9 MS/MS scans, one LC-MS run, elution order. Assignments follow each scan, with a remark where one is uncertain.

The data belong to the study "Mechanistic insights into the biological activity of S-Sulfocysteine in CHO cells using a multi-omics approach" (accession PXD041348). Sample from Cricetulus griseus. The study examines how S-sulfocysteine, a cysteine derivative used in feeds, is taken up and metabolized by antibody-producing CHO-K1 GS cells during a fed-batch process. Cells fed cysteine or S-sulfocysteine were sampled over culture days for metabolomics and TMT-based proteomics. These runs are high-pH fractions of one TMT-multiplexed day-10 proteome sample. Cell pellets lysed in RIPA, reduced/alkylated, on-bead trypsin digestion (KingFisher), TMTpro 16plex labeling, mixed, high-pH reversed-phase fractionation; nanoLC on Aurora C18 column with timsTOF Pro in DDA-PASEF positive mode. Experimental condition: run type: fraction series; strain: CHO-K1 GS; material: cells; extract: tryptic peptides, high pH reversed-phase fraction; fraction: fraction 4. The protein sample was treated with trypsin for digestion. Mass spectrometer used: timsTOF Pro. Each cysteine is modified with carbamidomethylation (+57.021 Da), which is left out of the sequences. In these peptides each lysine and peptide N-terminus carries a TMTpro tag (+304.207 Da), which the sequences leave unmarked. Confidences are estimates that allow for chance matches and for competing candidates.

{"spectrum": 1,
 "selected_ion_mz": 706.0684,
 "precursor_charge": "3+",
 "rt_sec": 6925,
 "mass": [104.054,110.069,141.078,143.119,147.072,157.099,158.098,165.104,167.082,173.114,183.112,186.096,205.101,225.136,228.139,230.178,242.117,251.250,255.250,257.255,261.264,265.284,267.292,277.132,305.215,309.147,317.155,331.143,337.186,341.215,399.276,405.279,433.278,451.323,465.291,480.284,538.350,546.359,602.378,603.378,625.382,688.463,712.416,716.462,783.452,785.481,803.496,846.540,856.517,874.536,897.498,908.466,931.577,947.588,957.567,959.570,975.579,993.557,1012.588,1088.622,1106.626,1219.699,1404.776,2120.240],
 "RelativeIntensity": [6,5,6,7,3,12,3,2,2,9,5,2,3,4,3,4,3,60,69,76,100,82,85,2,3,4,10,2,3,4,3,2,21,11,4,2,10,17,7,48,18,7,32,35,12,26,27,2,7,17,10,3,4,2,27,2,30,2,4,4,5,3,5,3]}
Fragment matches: 451.323 is y1 +K, 538.350 is y2 +S, 625.382 is y3 +S, 712.416 is y4 +S, 783.452 is y5 +A, 897.498 is y6 +N, 433.278 is b1 +Q, 546.359 is b2 +L, 603.378 is b3 +G, 716.462 is b4 +I, 803.496 is b5 +S, 874.536 is b6 +A, 975.579 is b7 +T, 1106.626 is b8 +M, 1219.699 is b9 +L, 1404.776 is b11 +NA, 993.557 is y7-NH3, 785.481 is b5-H2O, 856.517 is b6-H2O, 957.567 is b7-H2O, 1088.622 is b8-H2O, 405.279 is a1, 688.463 is a4, 846.540 is a6, 947.588 is a7, 104.054 is M immonium, 305.215 is whole tag
Candidate: QLGISATMLNASSSK - 0.99
Molecular formula: C78[13C]14H160N20[15N]4O29S
Intensity explained: 39%
Protein: ATP-dependent DNA helicase (Recql, G3HH18)
Precursor neutral mass: 2115.183 Da
Order taken from the database: none

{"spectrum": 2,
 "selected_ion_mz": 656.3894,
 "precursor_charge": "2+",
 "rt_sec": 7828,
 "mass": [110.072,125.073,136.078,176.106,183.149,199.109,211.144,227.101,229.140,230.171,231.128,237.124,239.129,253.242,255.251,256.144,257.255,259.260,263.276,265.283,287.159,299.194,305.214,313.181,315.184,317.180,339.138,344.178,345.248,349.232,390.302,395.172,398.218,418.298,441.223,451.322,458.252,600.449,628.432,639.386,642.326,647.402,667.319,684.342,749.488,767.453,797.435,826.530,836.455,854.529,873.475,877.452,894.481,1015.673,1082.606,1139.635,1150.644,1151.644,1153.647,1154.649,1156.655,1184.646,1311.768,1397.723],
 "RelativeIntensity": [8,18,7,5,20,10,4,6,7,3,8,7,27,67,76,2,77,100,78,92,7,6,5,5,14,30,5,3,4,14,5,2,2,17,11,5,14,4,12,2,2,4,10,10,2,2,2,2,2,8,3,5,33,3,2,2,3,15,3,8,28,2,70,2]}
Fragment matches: 458.252 is y3 +PWR, 684.342 is y5 +PE, 797.435 is y6 +L, 894.481 is y7 +P, 418.298 is b1 +L, 628.432 is b3 +PL, 854.529 is b5 +PE, 344.178 is y2-NH3, 441.223 is y3-NH3, 667.319 is y5-NH3, 877.452 is y7-NH3, 390.302 is a1, 600.449 is a3, 826.530 is a5, 1311.768 is precursor, 305.214 is whole tag
Candidate: LPLPEPWR - 0.90
Molecular formula: C57[13C]7H99N13[15N]2O14
Intensity explained: 21%
Protein: MYG1 exonuclease isoform X1 (Myg1, G3HV49)
Precursor neutral mass: 1310.764 Da
Order taken from the database: P4-E5, P6-R8

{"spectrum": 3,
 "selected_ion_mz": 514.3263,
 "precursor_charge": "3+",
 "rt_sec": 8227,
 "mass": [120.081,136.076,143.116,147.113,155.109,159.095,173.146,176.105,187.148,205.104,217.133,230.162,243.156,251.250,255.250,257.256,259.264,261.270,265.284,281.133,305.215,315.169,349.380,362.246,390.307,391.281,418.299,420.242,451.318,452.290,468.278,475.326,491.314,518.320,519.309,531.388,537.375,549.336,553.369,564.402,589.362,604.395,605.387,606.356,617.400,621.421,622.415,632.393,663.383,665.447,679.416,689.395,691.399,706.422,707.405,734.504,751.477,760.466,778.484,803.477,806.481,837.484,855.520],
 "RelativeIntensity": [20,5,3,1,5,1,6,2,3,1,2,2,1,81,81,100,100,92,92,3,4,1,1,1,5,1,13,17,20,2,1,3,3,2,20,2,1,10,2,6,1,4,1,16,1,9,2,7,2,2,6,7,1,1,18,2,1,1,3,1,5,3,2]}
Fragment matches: 451.318 is y1 +K, 564.402 is y2 +L, 665.447 is y3 +T, 420.242 is b1 +D, 519.309 is b2 +V, 632.393 is b3 +L, 491.314 is a2, 604.395 is a3, 120.081 is F immonium, 305.215 is whole tag
Candidate: DVLPFTLK - 0.90
Molecular formula: C61[13C]14H123N11[15N]4O18
Intensity explained: 13%
Precursor neutral mass: 1539.957 Da
Order taken from the database: P4-F5
Probably mixed in: IMGTVLGIK, charge 3, m/z 514.00; its peaks: 549.336 is b2, 606.356 is b3, 621.421 is y3, 707.405 is b4, 734.504 is y4

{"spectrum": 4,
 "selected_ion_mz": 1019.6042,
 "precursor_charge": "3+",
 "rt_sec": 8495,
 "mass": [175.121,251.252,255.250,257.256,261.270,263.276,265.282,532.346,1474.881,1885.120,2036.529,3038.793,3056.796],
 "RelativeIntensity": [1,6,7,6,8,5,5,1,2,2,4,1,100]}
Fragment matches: 175.121 is y1 +R, 532.346 is b3 +AGV, 1474.881 is b9, 1885.120 is b13, 3056.796 is precursor
Candidate: AGVPQADVKPSLIGTTAGGDLLVLR - 0.60
Precursor neutral mass: 3055.791 Da

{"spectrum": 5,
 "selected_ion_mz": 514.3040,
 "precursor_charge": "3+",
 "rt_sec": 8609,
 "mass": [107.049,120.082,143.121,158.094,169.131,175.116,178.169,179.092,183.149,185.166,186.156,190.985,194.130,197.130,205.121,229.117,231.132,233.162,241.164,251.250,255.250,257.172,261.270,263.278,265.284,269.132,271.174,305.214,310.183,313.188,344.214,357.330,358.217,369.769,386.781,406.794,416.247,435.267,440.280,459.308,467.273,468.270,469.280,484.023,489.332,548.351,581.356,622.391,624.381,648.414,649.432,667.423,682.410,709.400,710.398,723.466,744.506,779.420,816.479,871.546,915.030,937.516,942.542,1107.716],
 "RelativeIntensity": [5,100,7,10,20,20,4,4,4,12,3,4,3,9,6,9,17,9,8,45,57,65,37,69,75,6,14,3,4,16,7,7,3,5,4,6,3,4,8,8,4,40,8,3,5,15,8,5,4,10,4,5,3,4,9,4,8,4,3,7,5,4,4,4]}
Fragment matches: 175.116 is y1 +R, 435.267 is y3 +FL, 548.351 is y4 +L, 468.270 is b1 +Y, 581.356 is b2 +I, 710.398 is b3 +E, 271.174 is y2-NH3, 779.420 is b4-H2O, 440.280 is a1, 682.410 is a3, 120.082 is F immonium, 305.214 is whole tag
Candidate: YIESPVLFLR - 0.99
Molecular formula: C68[13C]7H118N14[15N]2O18
Intensity explained: 26%
Protein: Tubulin tyrosine ligase-like family, member 12 (Ttll12, G3HXU0)
Precursor neutral mass: 1539.890 Da
Order taken from the database: S4-V6, F8-L9

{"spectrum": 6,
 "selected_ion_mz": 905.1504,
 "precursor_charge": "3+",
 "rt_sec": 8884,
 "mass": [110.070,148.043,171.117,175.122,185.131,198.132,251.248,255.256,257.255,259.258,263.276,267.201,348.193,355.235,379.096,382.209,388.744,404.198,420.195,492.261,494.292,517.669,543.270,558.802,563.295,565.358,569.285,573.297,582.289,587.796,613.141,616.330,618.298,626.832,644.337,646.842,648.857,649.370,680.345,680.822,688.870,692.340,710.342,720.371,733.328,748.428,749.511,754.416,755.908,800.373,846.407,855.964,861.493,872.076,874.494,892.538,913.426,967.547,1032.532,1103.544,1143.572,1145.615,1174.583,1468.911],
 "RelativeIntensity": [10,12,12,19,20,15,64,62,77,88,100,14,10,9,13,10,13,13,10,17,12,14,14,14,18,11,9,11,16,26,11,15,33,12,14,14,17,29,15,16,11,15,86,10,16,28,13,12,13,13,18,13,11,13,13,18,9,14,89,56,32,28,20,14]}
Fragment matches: 175.122 is y1 +R, 420.195 is y3 +MN, 618.298 is y5 +TP, 733.328 is y6 +D, 846.407 is y7 +L, 1143.572 is y10 +PVT, 710.342 is b4, 1103.544 is b9, 1174.583 is b10 +A, 563.295 is y10-H2O(2+), 692.340 is b4-H2O
Candidate: NSGM(ox)PPGAAAIAVLPVTLDTPMNR - 0.90
Molecular formula: C111[13C]7H198N30[15N]2O36S2
Intensity explained: 22%
Protein: Dihydropteridine reductase (Qdpr, G3HR10)
Precursor neutral mass: 2712.429 Da
Order taken from the database: N1-M4, P5-A9, I11-L14, P15-T17, T20-P21, M22-N23

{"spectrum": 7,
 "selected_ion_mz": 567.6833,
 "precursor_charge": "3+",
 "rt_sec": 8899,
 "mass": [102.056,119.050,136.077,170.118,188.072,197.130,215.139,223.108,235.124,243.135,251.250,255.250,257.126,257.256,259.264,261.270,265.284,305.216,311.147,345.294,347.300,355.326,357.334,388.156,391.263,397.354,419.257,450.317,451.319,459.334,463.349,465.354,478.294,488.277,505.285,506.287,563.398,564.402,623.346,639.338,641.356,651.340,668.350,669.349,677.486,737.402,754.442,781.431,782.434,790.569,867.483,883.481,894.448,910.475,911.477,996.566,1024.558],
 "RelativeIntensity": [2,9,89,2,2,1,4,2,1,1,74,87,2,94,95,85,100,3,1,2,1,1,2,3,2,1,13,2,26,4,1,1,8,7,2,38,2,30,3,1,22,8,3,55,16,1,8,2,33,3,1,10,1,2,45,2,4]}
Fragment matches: 451.319 is y1 +K, 564.402 is y2 +L, 677.486 is y3 +L, 790.569 is y4 +I, 419.257 is b1 +N, 506.287 is b2 +S, 669.349 is b3 +Y, 782.434 is b4 +L, 911.477 is b5 +E, 1024.558 is b6 +I, 488.277 is b2-H2O, 651.340 is b3-H2O, 894.448 is b5-NH3, 391.263 is a1, 478.294 is a2, 641.356 is a3, 754.442 is a4, 883.481 is a5, 996.566 is a6, 102.056 is E immonium, 136.077 is Y immonium, 305.216 is whole tag
Candidate: NSYLEILLK - 0.99
Molecular formula: C67[13C]14H135N13[15N]4O21
Intensity explained: 42%
Precursor neutral mass: 1700.028 Da
Order taken from the database: none

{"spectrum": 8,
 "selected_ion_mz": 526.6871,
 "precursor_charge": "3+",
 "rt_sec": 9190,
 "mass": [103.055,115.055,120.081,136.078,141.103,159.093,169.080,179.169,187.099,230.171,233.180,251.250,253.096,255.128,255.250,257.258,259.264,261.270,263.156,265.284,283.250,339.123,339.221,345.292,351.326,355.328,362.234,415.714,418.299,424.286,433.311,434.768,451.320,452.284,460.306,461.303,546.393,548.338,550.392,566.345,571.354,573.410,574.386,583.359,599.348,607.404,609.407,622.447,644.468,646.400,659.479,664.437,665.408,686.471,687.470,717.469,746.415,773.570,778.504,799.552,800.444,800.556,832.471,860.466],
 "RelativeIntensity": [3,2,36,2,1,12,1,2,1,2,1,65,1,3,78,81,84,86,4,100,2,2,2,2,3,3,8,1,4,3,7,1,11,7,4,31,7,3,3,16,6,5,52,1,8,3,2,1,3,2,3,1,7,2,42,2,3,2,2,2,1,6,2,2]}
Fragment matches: 451.320 is y1 +K, 566.345 is y2 +D, 665.408 is y3 +V, 778.504 is y4 +I, 362.234 is b1 +G, 461.303 is b2 +V, 574.386 is b3 +I, 687.470 is b4 +L, 800.556 is b5 +L, 548.338 is y2-H2O, 433.311 is a2, 546.393 is a3, 659.479 is a4
Candidate: GVILLIVDK - 0.99
Molecular formula: C62[13C]14H134N12[15N]4O18
Intensity explained: 23%
Precursor neutral mass: 1577.039 Da
Order taken from the database: none

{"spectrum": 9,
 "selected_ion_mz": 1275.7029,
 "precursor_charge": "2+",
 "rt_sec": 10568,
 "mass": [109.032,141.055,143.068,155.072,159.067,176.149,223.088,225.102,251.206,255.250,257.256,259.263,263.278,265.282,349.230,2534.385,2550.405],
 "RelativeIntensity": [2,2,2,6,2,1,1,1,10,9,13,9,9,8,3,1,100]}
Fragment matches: 2550.405 is precursor
Candidate: IQFNDLQSLLCATLQNVLR - 0.60
Precursor neutral mass: 2549.391 Da